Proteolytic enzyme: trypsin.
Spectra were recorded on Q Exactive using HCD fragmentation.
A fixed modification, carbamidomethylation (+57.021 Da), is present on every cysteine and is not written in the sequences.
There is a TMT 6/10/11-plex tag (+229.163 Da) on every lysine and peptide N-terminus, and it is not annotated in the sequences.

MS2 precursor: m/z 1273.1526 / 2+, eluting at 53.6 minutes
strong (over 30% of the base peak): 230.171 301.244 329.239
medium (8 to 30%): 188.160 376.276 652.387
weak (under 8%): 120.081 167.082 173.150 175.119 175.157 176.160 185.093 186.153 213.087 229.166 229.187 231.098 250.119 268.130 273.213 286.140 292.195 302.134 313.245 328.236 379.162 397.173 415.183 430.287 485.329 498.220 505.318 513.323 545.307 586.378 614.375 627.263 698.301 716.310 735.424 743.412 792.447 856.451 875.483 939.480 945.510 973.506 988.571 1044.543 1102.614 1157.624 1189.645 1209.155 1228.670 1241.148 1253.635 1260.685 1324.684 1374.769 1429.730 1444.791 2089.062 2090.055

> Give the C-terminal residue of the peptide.
Lysine (K).

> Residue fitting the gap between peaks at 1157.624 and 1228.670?
Here the gap is 71.046, a match for alanine (A) with its residue mass of 71.037.

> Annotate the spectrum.
120.081 = immonium F, 167.082 = int(PS-H2O), 185.093 = int(PS), 213.087 = int(TE-H2O), 230.171 = cleaved tag, 231.098 = int(TE), 268.130 = int(PST-H2O), 286.140 = int(PST), 301.244 = a1, 302.134 = int(TEA), 329.239 = b1, 376.276 = y1, 415.183 = int(PSTE), 485.329 = a3, 505.318 = y2, 513.323 = b3, 586.378 = a4, 614.375 = b4, 652.387 = y3, 735.424 = y4-CH4SO, 743.412 = b5, 792.447 = y5-CH4SO, 856.451 = y5, 939.480 = y6-CH4SO, 945.510 = a7, 973.506 = b7, 1044.543 = b8, 1157.624 = b9, 1228.670 = b10, 1241.148 = p-CH4SO++, 1253.635 = y9-CH4SO, 1324.684 = y10-CH4SO, 1429.730 = b12

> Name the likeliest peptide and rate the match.
VPSTETEALASNLM[+15.9949]GM[+15.9949]FEK (firm, 99%)

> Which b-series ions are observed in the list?
b1, b3, b4, b5, b7, b8, b9, b10 and b12.

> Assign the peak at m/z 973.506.
m/z 973.506 is due to b7, that is, the first 7 residues (VPSTETE), charge 1+.

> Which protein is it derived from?
Rab GDP dissociation inhibitor alpha (Gdi1, P50396), residues 119 to 137.

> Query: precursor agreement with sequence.
Calculation gives m/z 1273.1501, hence an error of +1.9 ppm.